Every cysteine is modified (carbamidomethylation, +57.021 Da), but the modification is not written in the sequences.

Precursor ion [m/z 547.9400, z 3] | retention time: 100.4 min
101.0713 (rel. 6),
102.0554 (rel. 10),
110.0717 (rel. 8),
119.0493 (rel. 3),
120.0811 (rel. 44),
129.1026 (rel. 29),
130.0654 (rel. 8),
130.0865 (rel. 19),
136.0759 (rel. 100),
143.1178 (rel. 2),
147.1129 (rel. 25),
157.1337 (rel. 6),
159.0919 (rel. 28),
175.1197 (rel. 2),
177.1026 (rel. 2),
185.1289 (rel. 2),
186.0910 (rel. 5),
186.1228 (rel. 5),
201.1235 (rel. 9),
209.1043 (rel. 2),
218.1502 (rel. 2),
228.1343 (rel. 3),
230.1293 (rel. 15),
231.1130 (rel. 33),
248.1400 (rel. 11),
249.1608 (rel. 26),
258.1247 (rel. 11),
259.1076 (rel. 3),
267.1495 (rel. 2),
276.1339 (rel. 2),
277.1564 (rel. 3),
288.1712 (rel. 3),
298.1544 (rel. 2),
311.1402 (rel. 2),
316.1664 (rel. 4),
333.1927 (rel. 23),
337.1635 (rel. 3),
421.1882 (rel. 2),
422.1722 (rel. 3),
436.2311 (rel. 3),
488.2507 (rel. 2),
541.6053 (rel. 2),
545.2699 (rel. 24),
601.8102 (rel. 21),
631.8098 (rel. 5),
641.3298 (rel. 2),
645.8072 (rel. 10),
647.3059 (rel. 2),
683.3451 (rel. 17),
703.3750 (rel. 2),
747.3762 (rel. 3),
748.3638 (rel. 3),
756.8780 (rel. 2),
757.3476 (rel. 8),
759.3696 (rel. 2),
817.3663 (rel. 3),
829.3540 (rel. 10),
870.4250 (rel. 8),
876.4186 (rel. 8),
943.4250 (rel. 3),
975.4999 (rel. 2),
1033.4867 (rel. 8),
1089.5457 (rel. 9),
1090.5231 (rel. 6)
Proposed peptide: QFYINVEREEWK with an M+1 precursor (prob. 0.90)
Elemental formula: C76H109N19O22; Calculated mass: 1639.7995 Da; Share of listed intensity explained: 72%; Cleavages seen: 9 of 11
Fragment assignments: imm(Y) (136.0759), imm(F) (120.0811), y1-H2O (129.1026), imm(W) (159.0919), YI-CO internal (249.1608), y1 (147.1129), y8^2+ (545.2699), y2 (333.1927), y9^2+ (601.8102), y1-NH3 (130.0865), y10^2+ (683.3451), b2-H2O (258.1247), a2 (248.1400), b10-H2O^2+ (645.8072), imm(E) (102.0554), y8 (1089.5457), y6 (876.4186), a1 (101.0713), y2-NH3 (316.1664), IN internal (228.1343), YI internal (277.1564), y5 (747.3762), b6-NH3 (748.3638), b2-NH3 (259.1076), b3-NH3 (422.1722), y11^2+ (756.8780), y7 (975.4999), FY internal (311.1402), b2 (276.1339), prec-H2O^3+ (541.6053), b3-H2O (421.1882), y7^2+ (488.2507)

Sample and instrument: The sample material stems from Homo sapiens. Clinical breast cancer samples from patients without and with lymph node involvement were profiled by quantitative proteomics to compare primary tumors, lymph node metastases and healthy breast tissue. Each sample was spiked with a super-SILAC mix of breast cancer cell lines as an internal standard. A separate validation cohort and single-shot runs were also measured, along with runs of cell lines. Sample conditions: material: cell line. Proteins were proteolysed with trypsin. Spectra were acquired by HCD fragmentation.